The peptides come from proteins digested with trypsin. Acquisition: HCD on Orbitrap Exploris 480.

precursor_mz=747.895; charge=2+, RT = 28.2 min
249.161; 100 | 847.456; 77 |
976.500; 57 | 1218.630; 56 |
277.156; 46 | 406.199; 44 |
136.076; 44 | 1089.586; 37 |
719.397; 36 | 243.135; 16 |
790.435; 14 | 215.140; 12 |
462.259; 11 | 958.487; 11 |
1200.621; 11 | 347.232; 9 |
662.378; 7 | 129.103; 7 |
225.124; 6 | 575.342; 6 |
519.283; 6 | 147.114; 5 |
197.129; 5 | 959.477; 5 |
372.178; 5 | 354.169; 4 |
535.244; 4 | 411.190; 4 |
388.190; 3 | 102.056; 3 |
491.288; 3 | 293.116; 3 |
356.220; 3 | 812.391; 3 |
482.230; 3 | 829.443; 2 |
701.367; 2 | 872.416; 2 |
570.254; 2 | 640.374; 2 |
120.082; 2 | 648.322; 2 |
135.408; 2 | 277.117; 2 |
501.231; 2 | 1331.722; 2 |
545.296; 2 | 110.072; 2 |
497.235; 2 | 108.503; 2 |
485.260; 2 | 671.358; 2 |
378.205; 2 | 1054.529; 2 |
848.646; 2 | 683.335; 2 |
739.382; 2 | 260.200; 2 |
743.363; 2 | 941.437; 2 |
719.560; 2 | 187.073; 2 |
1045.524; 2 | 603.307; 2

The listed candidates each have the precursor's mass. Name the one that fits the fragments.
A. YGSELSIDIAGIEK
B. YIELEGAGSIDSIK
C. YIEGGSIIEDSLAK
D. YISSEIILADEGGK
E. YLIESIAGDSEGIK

Answer: B
How many b and y ions match? 2 for A, 18 for B, 7 for C, 4 for D and 11 for E.

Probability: 99%
Matched peaks:
147.114	y1
260.200	y2
347.232	y3
462.259	y4
575.342	y5
662.378	y6
719.397	y7
790.435	y8
847.456	y9
976.500	y10
1089.586	y11
545.296	y11++
1218.630	y12
1331.722	y13
277.156	b2
406.199	b3
519.283	b4
648.322	b5
129.103	y1-H2O
829.443	y9-H2O
958.487	y10-H2O
959.477	y10-NH3
1200.621	y12-H2O
388.190	b3-H2O
249.161	a2
378.205	a3
491.288	a4
739.382	precursor-NH3++
187.073	EG internal
215.140	IE-CO internal
225.124	IE-H2O internal
243.135	IE internal
354.169	ELE-H2O internal
356.220	IEL internal
372.178	ELE internal
485.260	IELE internal
102.056	immonium E
136.076	immonium Y